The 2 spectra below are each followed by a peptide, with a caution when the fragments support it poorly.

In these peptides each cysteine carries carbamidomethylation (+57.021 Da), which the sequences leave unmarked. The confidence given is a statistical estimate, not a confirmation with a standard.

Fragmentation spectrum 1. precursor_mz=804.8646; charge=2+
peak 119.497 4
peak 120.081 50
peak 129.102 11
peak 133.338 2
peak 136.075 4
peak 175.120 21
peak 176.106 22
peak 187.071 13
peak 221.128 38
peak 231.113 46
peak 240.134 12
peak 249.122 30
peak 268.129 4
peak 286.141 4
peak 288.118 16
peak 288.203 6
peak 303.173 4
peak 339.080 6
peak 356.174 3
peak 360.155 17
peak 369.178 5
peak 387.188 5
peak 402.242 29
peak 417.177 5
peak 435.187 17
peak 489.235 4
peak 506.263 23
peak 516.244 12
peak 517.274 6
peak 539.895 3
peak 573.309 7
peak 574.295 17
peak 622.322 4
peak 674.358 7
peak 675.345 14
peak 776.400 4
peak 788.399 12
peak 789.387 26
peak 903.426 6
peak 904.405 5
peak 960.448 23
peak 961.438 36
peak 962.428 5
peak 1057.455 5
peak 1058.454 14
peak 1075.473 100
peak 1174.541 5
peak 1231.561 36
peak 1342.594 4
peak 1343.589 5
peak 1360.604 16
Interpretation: FTEGVNGDNTGN(deam)NLR [80%] or FTEGVN(deam)GDNTGNNLR [10%]
Observed mass: 1607.715 Da
Assigned peaks for the leading candidate: imm F at 120.081, y1+ at 175.120, EG internal at 187.071, a2+ at 221.128, b2-H2O+ at 231.113, b2+ at 249.122, EGV-H2O internal at 268.129, EGV internal at 286.141, TEG internal at 288.118, y2+ at 288.203, b3-H2O+ at 360.155, TEGV internal at 387.188, y3+ at 402.242, b4-H2O+ at 417.177, b4+ at 435.187, b5-H2O+ at 516.244, y4+ at 517.274, y5+ at 574.295, y6+ at 675.345, y7+ at 789.387, y8+ at 904.405, y9+ at 961.438, y10-H2O+ at 1057.455, y10-NH3+ at 1058.454, y10+ at 1075.473, y11+ at 1174.541, y12+ at 1231.561, y13-H2O+ at 1342.594, y13-NH3+ at 1343.589, y13+ at 1360.604

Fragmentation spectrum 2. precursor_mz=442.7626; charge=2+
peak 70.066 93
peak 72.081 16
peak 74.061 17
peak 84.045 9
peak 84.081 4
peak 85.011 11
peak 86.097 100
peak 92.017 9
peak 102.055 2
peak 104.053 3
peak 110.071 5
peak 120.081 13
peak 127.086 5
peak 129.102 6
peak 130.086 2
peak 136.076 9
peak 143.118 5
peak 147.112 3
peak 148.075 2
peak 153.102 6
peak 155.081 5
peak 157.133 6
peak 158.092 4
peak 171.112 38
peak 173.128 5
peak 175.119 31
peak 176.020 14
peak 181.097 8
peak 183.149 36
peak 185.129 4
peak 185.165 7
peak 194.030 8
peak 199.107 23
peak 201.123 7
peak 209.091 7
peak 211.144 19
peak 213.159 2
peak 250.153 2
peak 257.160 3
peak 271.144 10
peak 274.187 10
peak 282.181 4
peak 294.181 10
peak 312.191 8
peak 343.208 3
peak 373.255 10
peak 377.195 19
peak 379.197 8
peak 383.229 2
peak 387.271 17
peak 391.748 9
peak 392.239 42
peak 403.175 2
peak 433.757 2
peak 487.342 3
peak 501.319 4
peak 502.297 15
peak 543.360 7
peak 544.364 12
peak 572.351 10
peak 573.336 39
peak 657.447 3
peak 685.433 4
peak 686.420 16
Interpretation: TPLAN(deam)LVR [35%] or TPLAN(deam)IVR [30%] or TPIAN(deam)LVR [30%]
Observed mass: 883.511 Da
Assigned peaks for the leading candidate: imm P at 70.066, imm V at 72.081, a1+ at 74.061, imm L/I at 86.097, LA-CO internal at 157.133, y1-NH3+ at 158.092, a2+ at 171.112, y1+ at 175.119, b2-H2O+ at 181.097, PL-CO internal at 183.149, LA internal at 185.129, LV-CO internal at 185.165, b2+ at 199.107, PL internal at 211.144, LV internal at 213.159, y2-NH3+ at 257.160, y2+ at 274.187, PLA internal at 282.181, b3-H2O+ at 294.181, b3+ at 312.191, b4+ at 383.229, y3+ at 387.271, y7++ at 392.239, parent-H2O++ at 433.757, y4+ at 502.297, y5+ at 573.336, y6+ at 686.420

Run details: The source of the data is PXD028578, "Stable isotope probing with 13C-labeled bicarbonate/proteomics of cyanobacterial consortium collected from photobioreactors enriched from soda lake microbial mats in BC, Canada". Sample source (organism): Phormidium sp. OSCR. Stable isotope probing with 13C-bicarbonate combined with metaproteomics was used to follow carbon transfer from the cyanobacterium Candidatus Phormidium alkaliphilum to heterotrophic members of an alkaliphilic soda-lake consortium. Cultures from a stirred photobioreactor received 2% 13C bicarbonate under a 16:8 h light:dark cycle. Samples were taken initially and at the end of each day and night over two days. The sample: material: cell pellet; treatment: 13C-bicarbonate (2% 13C); setting: stirred photobioreactor, 16:8 h light:dark. Proteins were digested with trypsin. Fragmentation: HCD; instrument: Q Exactive.